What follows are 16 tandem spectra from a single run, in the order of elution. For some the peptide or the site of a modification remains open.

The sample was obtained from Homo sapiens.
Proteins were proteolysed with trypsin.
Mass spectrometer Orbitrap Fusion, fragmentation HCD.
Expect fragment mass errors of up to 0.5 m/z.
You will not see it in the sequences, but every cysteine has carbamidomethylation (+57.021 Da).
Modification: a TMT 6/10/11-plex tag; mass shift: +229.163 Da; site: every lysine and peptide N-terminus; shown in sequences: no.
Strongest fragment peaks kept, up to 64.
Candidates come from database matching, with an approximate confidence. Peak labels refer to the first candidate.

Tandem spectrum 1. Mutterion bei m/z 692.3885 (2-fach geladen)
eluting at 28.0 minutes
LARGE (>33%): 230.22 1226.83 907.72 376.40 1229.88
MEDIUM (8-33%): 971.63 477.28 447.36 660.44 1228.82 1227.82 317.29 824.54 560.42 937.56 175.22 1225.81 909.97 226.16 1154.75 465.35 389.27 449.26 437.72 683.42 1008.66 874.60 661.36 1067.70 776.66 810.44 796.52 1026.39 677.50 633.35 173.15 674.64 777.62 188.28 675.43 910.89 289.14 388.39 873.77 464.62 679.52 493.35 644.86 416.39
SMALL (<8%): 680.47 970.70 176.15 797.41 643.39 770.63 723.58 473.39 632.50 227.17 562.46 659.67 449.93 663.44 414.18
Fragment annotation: 376.40 (y1) | 447.36 (y2) | 560.42 (y3) | 723.58 (y4) | 810.44 (y5) | 907.72 (y6) | 1067.70 (y7) | 317.29 (b1) | 477.28 (b2) | 824.54 (b5) | 937.56 (b6) | 1008.66 (b7) | 643.39 (b4-H2O) | 449.26 (a2) | 683.42 (precursor-H2O²⁺)
Candidate: SCPSYIAK
Confidence: 99%

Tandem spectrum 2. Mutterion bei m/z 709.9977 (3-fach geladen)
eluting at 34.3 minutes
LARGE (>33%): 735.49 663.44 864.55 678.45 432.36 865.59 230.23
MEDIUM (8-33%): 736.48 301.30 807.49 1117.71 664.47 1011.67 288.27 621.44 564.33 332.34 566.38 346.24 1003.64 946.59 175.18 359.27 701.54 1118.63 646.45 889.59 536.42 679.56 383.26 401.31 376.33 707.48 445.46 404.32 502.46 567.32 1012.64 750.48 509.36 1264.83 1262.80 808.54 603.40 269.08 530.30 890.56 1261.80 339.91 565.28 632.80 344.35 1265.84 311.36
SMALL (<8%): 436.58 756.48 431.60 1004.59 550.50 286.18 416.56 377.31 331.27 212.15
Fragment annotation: 175.18 (y1) | 346.24 (y4) | 509.36 (y5) | 566.38 (y6) | 663.44 (y7) | 332.34 (y7²⁺) | 750.48 (y8) | 807.49 (y9) | 404.32 (y9²⁺) | 864.55 (y10) | 1011.67 (y11) | 344.35 (b1) | 401.31 (b2) | 564.33 (b3) | 621.44 (b4) | 678.45 (b5) | 339.91 (b5²⁺) | 735.49 (b6) | 889.59 (b8) | 445.46 (b8²⁺) | 946.59 (b9) | 1003.64 (b10) | 502.46 (b10²⁺) | 1117.71 (b11) | 1264.83 (b12) | 632.80 (b12²⁺) | 646.45 (y7-NH3) | 383.26 (b2-H2O) | 603.40 (b4-H2O) | 550.50 (b11-H2O²⁺) | 536.42 (a3) | 707.48 (a6) | 565.28 (b3 13C) | 664.47 (y7 13C) | 679.56 (b5 13C) | 736.48 (b6 13C) | 808.54 (y9 13C) | 865.59 (y10 13C) | 890.56 (b8 13C) | 1004.59 (b10 13C) | 1012.64 (y11 13C) | 1118.63 (b11 13C) | 1265.84 (b12 13C)
Candidate: NGYGGGPGGGNFGGSPGYGGGR
Confidence: 99%

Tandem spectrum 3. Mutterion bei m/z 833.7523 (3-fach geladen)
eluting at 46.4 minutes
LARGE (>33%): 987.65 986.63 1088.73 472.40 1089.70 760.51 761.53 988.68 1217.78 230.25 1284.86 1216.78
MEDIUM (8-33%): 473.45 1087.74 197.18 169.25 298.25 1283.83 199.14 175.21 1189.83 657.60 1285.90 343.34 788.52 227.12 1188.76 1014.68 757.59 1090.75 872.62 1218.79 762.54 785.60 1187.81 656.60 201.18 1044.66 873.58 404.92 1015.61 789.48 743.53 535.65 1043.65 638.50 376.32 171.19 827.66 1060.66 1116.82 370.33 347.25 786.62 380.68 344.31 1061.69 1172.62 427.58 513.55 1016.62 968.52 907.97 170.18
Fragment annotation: 175.21 (y1) | 347.25 (y3) | 760.51 (y7) | 986.63 (y9) | 1087.74 (y10) | 1283.83 (y12) | 1014.68 (y19²⁺) | 343.34 (b1) | 472.40 (b2) | 656.60 (b4) | 757.59 (b5) | 872.62 (b6) | 1088.73 (b8) | 1216.78 (b9) | 657.60 (b10²⁺) | 743.53 (y7-NH3) | 638.50 (b4-H2O) | 1060.66 (a8) | 1188.76 (a9) | 1089.70 (b8 13C)
Candidate: LEPSTS(fo)TDQPVTPEPTSQATR
Confidence: 50%
Lower-ranked matches: LEPST(fo)STDQPVTPEPTSQATR, 25%; LEPSTST(fo)DQPVTPEPTSQATR, 5%; another sequence or form, 20%

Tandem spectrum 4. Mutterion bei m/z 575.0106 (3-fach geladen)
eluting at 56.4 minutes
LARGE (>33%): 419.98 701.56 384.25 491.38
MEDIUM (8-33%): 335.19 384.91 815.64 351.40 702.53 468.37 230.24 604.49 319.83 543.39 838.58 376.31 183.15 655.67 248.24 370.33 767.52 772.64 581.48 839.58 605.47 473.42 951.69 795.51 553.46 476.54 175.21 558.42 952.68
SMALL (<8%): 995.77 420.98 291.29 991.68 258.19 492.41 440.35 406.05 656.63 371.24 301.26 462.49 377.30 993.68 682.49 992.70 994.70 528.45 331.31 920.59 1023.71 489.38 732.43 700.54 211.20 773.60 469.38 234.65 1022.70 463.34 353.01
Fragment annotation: 376.31 (y1) | 491.38 (y2) | 604.49 (y3) | 701.56 (y4) | 351.40 (y4²⁺) | 772.64 (y5) | 543.39 (y8²⁺) | 331.31 (b1) | 468.37 (b2) | 581.48 (b3) | 291.29 (b3²⁺) | 319.83 (b4²⁺) | 767.52 (b5) | 384.25 (b5²⁺) | 838.58 (b6) | 419.98 (b6²⁺) | 951.69 (b7) | 476.54 (b7²⁺) | 1022.70 (b8) | 473.42 (y2-H2O) | 440.35 (a2) | 553.46 (a3) | 469.38 (b2 13C) | 492.41 (y2 13C) | 605.47 (y3 13C) | 702.53 (y4 13C) | 773.60 (y5 13C) | 839.58 (b6 13C)
Candidate: THLGEALAPLS(fo)K
Confidence: 90%

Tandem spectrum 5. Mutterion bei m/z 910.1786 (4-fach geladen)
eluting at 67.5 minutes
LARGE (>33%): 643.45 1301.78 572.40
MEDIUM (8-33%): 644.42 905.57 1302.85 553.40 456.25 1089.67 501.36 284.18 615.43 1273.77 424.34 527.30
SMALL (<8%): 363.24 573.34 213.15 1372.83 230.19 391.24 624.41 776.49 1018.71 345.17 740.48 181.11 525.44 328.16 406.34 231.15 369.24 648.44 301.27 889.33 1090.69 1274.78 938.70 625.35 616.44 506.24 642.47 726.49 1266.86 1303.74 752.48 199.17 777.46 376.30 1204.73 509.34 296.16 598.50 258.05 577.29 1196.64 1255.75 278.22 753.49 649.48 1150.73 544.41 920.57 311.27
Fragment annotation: 391.24 (y3) | 506.24 (y4) | 577.29 (y5) | 648.44 (y6) | 776.49 (y7) | 905.57 (y8) | 1018.71 (y9) | 1089.67 (y10) | 1204.73 (y11) | 1301.78 (y12) | 1372.83 (y13) | 301.27 (b1) | 501.36 (b3) | 572.40 (b4) | 643.45 (b5) | 740.48 (b6) | 938.70 (b8) | 1266.86 (b11) | 920.57 (b8-H2O) | 615.43 (a5) | 573.34 (b4 13C) | 644.42 (b5 13C) | 1090.69 (y10 13C) | 1302.85 (y12 13C)
Candidate: AAEAAPPTQEAQGETEPTEQAPDALEQAADTS(fo)R
Confidence: 65%
Lower-ranked matches: AAEAAPPTQEAQGETEPTEQAPDALEQAADT(fo)SR, 25%

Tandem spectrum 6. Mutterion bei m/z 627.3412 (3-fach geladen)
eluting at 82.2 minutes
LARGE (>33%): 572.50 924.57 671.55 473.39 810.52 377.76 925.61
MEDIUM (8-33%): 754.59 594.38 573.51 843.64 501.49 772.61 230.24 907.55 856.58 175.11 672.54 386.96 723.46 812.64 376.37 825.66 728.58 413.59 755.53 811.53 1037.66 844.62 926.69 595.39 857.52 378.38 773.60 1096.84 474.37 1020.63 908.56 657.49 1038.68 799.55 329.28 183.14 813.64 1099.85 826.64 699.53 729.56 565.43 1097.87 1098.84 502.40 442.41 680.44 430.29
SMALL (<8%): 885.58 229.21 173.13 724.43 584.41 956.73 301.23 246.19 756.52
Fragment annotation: 175.11 (y1) | 246.19 (y2) | 594.38 (y5) | 723.46 (y6) | 810.52 (y7) | 924.57 (y8) | 1037.66 (y9) | 430.29 (b2) | 501.49 (b3) | 572.50 (b4) | 671.55 (b5) | 772.61 (b6) | 843.64 (b7) | 956.73 (b8) | 229.21 (y2-NH3) | 907.55 (y8-NH3) | 1020.63 (y9-NH3) | 754.59 (b6-H2O) | 825.66 (b7-H2O) | 473.39 (a3) | 502.40 (b3 13C) | 573.51 (b4 13C) | 595.39 (y5 13C) | 672.54 (b5 13C) | 724.43 (y6 13C) | 755.53 (b6-H2O 13C) | 773.60 (b6 13C) | 811.53 (y7 13C) | 826.64 (b7-H2O 13C) | 844.62 (b7 13C) | 908.56 (y8-NH3 13C) | 925.61 (y8 13C) | 1038.68 (y9 13C)
Candidate: LSAAVTALNSESNFAR
Confidence: 99%

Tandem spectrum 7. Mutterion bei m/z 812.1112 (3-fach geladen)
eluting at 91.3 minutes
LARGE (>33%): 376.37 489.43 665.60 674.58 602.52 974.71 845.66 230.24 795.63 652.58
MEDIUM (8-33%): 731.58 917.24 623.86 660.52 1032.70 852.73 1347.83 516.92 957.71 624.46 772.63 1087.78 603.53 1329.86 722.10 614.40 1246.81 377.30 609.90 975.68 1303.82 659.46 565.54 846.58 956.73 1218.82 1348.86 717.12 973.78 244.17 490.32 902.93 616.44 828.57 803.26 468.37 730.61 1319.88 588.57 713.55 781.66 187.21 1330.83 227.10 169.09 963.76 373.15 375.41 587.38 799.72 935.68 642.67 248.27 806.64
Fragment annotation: 376.37 (y1) | 489.43 (y2) | 602.52 (y3) | 731.58 (y4) | 845.66 (y5) | 974.71 (y6) | 1087.78 (y7) | 616.44 (b3) | 588.57 (b8²⁺) | 1246.81 (b9) | 623.86 (b9²⁺) | 1347.83 (b10) | 674.58 (b10²⁺) | 795.63 (b12²⁺) | 852.73 (b13²⁺) | 917.24 (b14²⁺) | 973.78 (b15²⁺) | 713.55 (y4-H2O) | 828.57 (y5-NH3) | 665.60 (b10-H2O²⁺) | 722.10 (b11-H2O²⁺) | 377.30 (y1 13C) | 490.32 (y2 13C) | 603.53 (y3 13C) | 846.58 (y5 13C) | 975.68 (y6 13C) | 1348.86 (b10 13C)
Candidate: DRDVTFS(fo)PATIENELIK
Confidence: 60%
Lower-ranked matches: DRDVTFSPAT(fo)IENELIK, 20%; another sequence or form, 20%

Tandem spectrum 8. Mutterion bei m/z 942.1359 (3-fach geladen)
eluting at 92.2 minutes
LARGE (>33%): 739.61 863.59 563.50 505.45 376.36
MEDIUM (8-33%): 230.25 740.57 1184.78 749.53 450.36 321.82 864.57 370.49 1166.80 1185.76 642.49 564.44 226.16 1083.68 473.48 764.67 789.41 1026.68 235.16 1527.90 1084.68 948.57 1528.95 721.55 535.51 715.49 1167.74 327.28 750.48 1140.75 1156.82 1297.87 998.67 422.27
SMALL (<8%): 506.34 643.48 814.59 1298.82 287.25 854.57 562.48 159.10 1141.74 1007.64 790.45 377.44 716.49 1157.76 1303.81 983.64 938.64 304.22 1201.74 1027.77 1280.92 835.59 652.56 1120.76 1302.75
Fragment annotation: 376.36 (y1) | 505.45 (y2) | 642.49 (y3) | 321.82 (y3²⁺) | 739.61 (y4) | 370.49 (y4²⁺) | 854.57 (y5) | 983.64 (y6) | 1201.74 (y7) | 1302.75 (y8) | 1527.90 (y10) | 764.67 (y10²⁺) | 287.25 (b1) | 450.36 (b2) | 563.50 (b3) | 749.53 (b4) | 863.59 (b5) | 1026.68 (b6) | 1083.68 (b7) | 1184.78 (b8) | 1297.87 (b9) | 1166.80 (b8-H2O) | 535.51 (a3) | 835.59 (a5) | 998.67 (a6) | 721.55 (y4-H2O or a4) | 159.10 (Imm-W) | 377.44 (y1 13C) | 506.34 (y2 13C) | 564.44 (b3 13C) | 643.48 (y3 13C) | 740.57 (y4 13C) | 750.48 (b4 13C) | 864.57 (b5 13C) | 1027.77 (b6 13C) | 1084.68 (b7 13C) | 1185.76 (b8 13C) | 1298.82 (b9 13C) | 1528.95 (y10 13C)
Candidate: GYIWNYGTLPQTW(diox)EDPHEK
Confidence: 90%

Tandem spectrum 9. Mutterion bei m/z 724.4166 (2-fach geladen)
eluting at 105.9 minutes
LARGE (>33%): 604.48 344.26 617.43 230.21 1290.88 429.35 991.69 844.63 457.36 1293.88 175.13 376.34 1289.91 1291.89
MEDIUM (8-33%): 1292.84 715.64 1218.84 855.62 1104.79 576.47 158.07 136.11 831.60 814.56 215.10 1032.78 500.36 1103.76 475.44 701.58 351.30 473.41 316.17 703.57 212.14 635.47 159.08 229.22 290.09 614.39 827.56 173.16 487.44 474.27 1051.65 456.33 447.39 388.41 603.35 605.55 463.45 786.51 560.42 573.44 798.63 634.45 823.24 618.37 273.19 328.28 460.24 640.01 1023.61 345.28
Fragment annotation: 175.13 (y1) | 345.28 (y3) | 634.45 (y5) | 844.63 (y7) | 991.69 (y8) | 1104.79 (y9) | 344.26 (b1) | 457.36 (b2) | 604.48 (b3) | 701.58 (b4) | 814.56 (b5) | 1032.78 (b6) | 1103.76 (b7) | 328.28 (y3-NH3) | 617.43 (y5-NH3) | 827.56 (y7-NH3) | 429.35 (a2) | 576.47 (a3) | 715.64 (precursor-H2O²⁺) | 605.55 (b3 13C) | 618.37 (y5-NH3 13C)
Candidate: NIFPIW(diox)ALGR
Confidence: 90%

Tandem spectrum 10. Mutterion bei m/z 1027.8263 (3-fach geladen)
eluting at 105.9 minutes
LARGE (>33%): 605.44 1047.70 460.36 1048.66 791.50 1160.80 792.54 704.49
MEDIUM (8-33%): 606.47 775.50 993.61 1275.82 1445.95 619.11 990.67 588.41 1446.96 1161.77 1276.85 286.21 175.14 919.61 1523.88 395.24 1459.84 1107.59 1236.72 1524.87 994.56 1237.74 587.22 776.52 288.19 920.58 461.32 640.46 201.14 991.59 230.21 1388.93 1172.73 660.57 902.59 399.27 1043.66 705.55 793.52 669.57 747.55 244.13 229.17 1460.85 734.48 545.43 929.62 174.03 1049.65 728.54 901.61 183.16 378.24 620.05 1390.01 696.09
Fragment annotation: 175.14 (y1) | 395.24 (y3) | 605.44 (y5) | 734.48 (y6) | 791.50 (y7) | 919.61 (y8) | 990.67 (y9) | 1047.70 (y10) | 1160.80 (y11) | 1275.82 (y12) | 1388.93 (y13) | 1445.95 (y14) | 460.36 (b2) | 704.49 (b4) | 775.50 (b5) | 993.61 (b6) | 1107.59 (b7) | 1236.72 (b8) | 669.57 (b9²⁺) | 1523.88 (b11) | 588.41 (y5-NH3) | 901.61 (y8-H2O) | 902.59 (y8-NH3) | 747.55 (a5) | 461.32 (b2 13C) | 606.47 (y5 13C) | 705.55 (b4 13C) | 776.52 (b5 13C) | 920.58 (y8 13C) | 991.59 (y9 13C) | 994.56 (b6 13C) | 1048.66 (y10 13C) | 1161.77 (y11 13C) | 1237.74 (b8 13C) | 1276.85 (y12 13C) | 1390.01 (y13 13C) | 1446.96 (y14 13C) | 1524.87 (b11 13C)
Candidate: TEPM(ox)AW(diox)NETADLGLDIGAQGEPLGYR
Confidence: 90%

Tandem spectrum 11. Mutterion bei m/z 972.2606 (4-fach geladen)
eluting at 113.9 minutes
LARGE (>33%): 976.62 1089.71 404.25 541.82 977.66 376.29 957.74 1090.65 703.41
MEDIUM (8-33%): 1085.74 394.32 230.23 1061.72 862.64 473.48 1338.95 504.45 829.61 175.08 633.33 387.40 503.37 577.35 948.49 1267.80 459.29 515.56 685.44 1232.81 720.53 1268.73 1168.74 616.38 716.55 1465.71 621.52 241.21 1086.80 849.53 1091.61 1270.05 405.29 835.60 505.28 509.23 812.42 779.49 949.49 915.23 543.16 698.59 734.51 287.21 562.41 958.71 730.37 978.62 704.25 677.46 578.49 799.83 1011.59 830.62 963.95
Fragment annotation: 175.08 (y1) | 404.25 (y3) | 503.37 (y4) | 616.38 (y5) | 829.61 (y7) | 957.74 (y9) | 1085.74 (y10) | 1232.81 (y11) | 562.41 (b4) | 633.33 (b5) | 734.51 (b6) | 862.64 (b8) | 976.62 (b9) | 1089.71 (b10) | 387.40 (y3-NH3) | 698.59 (y6-NH3) | 716.55 (b6-H2O) | 1168.74 (b11-H2O) | 1061.72 (a10) | 405.29 (y3 13C) | 830.62 (y7 13C) | 958.71 (y9 13C) | 977.66 (b9 13C) | 1086.80 (y10 13C) | 1090.65 (b10 13C)
Candidate: FGAGATAGNIPPPPPGCPPNAAQLAVM(ox)QGANVLVTQR with an M+1 precursor
Confidence: 85%
Lower-ranked matches: another sequence or form, 15%

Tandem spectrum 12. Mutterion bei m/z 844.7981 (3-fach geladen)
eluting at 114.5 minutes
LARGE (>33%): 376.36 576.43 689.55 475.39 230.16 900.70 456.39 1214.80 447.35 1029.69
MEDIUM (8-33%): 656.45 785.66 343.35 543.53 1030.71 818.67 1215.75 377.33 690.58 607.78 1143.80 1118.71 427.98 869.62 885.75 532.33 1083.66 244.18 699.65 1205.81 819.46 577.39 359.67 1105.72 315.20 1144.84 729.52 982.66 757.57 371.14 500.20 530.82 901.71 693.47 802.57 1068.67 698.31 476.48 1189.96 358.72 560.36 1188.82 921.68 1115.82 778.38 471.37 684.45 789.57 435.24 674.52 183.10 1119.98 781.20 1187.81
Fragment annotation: 376.36 (y1) | 475.39 (y2) | 576.43 (y3) | 689.55 (y4) | 818.67 (y5) | 1118.71 (y8) | 1205.81 (y9) | 343.35 (b1) | 456.39 (b2) | 543.53 (b3) | 656.45 (b4) | 785.66 (b5) | 900.70 (b6) | 1143.80 (b8) | 1214.80 (b9) | 607.78 (b9²⁺) | 1029.69 (b7 or b17²⁺) | 377.33 (y1 13C) | 476.48 (y2 13C) | 577.39 (y3 13C) | 690.58 (y4 13C) | 901.71 (b6 13C) | 1144.84 (b8 13C) | 1215.75 (b9 13C)
Candidate: LISLT(fo)DENALSGNEELTVK
Confidence: 65%
Lower-ranked matches: LIS(fo)LTDENALSGNEELTVK, 20%; another sequence or form, 15%

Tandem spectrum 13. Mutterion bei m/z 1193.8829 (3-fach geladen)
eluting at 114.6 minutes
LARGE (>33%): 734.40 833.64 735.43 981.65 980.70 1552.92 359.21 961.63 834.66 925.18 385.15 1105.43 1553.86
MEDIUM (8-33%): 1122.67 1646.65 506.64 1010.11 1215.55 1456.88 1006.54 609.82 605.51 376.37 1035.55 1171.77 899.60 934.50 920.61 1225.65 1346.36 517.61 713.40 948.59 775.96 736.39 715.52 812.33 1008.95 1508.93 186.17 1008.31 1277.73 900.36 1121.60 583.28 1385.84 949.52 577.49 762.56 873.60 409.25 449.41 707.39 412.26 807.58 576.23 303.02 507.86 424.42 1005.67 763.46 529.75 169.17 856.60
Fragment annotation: 517.61 (y4) | 762.56 (y6) | 934.50 (y8) | 1035.55 (y9) | 1122.67 (y10) | 1552.92 (y14) | 812.33 (y15²⁺) | 359.21 (b1) | 506.64 (b2) | 605.51 (b3) | 734.40 (b4) | 980.70 (b6) | 1171.77 (b20²⁺) | 577.49 (a3) | 833.64 (y7 or b5) | 735.43 (b4 13C) | 1553.86 (y14 13C)
Candidate: EFVEVFPM(ox)QDSGADGTAPAFDSTTANMNLDR with an M+1 precursor
Confidence: 90%

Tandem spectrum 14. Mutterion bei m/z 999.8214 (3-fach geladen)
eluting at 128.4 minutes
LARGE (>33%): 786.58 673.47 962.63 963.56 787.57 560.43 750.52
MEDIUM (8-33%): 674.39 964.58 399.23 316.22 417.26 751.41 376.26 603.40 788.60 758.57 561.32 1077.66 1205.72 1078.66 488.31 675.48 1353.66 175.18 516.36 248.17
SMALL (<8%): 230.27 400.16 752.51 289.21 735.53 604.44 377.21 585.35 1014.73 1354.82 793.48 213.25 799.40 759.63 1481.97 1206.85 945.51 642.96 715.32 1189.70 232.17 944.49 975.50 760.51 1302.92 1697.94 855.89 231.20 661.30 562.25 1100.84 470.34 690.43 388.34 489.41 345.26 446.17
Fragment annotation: 175.18 (y1) | 232.17 (y2) | 289.21 (y3) | 376.26 (y4) | 603.40 (y7) | 750.52 (y8) | 962.63 (y10) | 1077.66 (y11) | 1205.72 (y12) | 388.34 (b2) | 560.43 (b4) | 673.47 (b5) | 786.58 (b6) | 585.35 (y7-H2O) | 944.49 (y10-H2O) | 945.51 (y10-NH3) | 1302.92 (b22-H2O²⁺) | 417.26 (a3) | 758.57 (a6) | 377.21 (y4 13C) | 561.32 (b4 13C) | 604.44 (y7 13C) | 674.39 (b5 13C) | 751.41 (y8 13C) | 787.57 (b6 13C) | 1078.66 (y11 13C) | 1206.85 (y12 13C)
Candidate: ASGDLIPW(diox)TVSEQFQDPDFGGLSGGR
Confidence: 80%
Lower-ranked matches: another sequence or form, 20%

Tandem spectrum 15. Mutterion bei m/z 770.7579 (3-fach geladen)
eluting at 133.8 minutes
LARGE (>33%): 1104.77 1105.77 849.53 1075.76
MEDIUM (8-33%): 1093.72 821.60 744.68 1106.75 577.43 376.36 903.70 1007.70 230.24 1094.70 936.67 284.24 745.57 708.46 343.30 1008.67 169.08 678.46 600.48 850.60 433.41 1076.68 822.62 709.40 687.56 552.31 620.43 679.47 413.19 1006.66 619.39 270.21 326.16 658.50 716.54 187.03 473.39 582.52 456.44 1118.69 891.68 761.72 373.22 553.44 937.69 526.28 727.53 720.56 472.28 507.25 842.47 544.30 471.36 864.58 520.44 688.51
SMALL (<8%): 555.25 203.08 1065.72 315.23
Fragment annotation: 552.31 (y4) | 708.46 (y6) | 821.60 (y7) | 936.67 (y8) | 1007.70 (y9) | 1104.77 (y10) | 343.30 (b1) | 456.44 (b2) | 600.48 (b4) | 687.56 (b5) | 744.68 (b6) | 891.68 (b7) | 1006.66 (b8) | 1093.72 (b9) | 582.52 (b4-H2O) | 1075.76 (b9-H2O) | 716.54 (a6) | 1065.72 (a9) | 822.62 (y7 13C) | 937.69 (y8 13C) | 1076.68 (b9-H2O 13C) | 1094.70 (b9 13C) | 1105.77 (y10 13C)
Candidate: IIGSSGFDSIPADLGVIYTR
Confidence: 99%

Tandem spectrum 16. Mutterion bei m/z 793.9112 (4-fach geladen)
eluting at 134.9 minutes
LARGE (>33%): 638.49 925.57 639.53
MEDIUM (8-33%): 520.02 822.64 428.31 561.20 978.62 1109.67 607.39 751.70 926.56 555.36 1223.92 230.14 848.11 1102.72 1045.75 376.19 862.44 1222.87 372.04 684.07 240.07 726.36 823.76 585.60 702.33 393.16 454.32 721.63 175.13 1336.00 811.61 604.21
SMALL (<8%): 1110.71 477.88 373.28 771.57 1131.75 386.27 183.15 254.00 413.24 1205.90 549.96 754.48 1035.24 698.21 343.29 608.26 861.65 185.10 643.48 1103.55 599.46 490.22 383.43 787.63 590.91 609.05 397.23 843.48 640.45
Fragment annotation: 175.13 (y1) | 428.31 (y4) | 638.49 (y6) | 751.70 (y7) | 822.64 (y8) | 978.62 (y10) | 1222.87 (y12) | 861.65 (y17²⁺) | 607.39 (b3) | 754.48 (b4) | 811.61 (b5) | 925.57 (b6) | 520.02 (b7²⁺) | 1109.67 (b8) | 555.36 (b8²⁺) | 608.26 (b3 13C) | 639.53 (y6 13C) | 823.76 (y8 13C) | 926.56 (b6 13C) | 1110.71 (b8 13C)
Candidate: M(ox)TEFGNLALIDQDAGQEDGVAIPLPGVR with an M+1 precursor
Confidence: 98%